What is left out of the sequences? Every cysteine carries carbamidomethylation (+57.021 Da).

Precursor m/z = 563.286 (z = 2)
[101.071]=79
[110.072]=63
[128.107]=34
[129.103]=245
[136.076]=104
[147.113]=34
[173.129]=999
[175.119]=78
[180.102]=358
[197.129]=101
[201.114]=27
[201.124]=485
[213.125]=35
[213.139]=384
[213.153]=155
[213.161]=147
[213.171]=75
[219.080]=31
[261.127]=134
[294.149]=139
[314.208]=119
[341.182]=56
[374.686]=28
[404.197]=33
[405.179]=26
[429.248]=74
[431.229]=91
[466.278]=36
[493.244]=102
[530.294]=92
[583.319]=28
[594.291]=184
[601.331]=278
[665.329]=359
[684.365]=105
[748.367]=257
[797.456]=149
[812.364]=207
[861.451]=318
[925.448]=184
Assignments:
  147.113 y1
  294.149 y2
  493.244 y4
  594.291 y5
  665.329 y6
  812.364 y7
  925.448 y8
  201.124 b2
  314.208 b3
  129.103 y1-H2O
  404.197 y3-H2O
  405.179 y3-NH3
  429.248 y4-CH4SO
  530.294 y5-CH4SO
  601.331 y6-CH4SO
  748.367 y7-CH4SO
  861.451 y8-CH4SO
  173.129 a2
  213.161 internal VL
  219.080 internal M[+15.9949]A
  261.127 internal LM[+15.9949]
  101.071 Q immonium
Top candidate: TVLM[+15.9949]ATAQM[+15.9949]K
Est. probability: 0.99
Mods: oxidation on M4 and oxidation on M9 | Theoretical neutral mass: 1124.5570 Da | Measured neutral mass: 1124.557 Da

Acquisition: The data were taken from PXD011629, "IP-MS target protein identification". Sample details: material: SDS-PAGE gel band of immunoprecipitate; treatment: immunoprecipitation with monoclonal antibody; extract: antibody pull-down, in-gel digest. The proteins had been digested by trypsin. These are HCD spectra.